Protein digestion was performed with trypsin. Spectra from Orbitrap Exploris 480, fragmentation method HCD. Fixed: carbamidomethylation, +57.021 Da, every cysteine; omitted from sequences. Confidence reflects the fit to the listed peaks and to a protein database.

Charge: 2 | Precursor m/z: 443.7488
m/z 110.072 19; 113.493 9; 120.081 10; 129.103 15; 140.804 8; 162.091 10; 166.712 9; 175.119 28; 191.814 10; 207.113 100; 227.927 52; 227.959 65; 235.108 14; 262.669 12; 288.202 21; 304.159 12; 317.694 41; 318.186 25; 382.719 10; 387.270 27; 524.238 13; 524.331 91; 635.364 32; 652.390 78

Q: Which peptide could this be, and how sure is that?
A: SFQHVLR [99%]

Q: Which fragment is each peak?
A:
y1+ 175.119
y2+ 288.202
y3+ 387.270
y4+ 524.331
y4++ 262.669
y5+ 652.390
b2+ 235.108
y5-NH3+ 635.364
y5-NH3++ 318.186
a2+ 207.113
immonium H 110.072
immonium F 120.081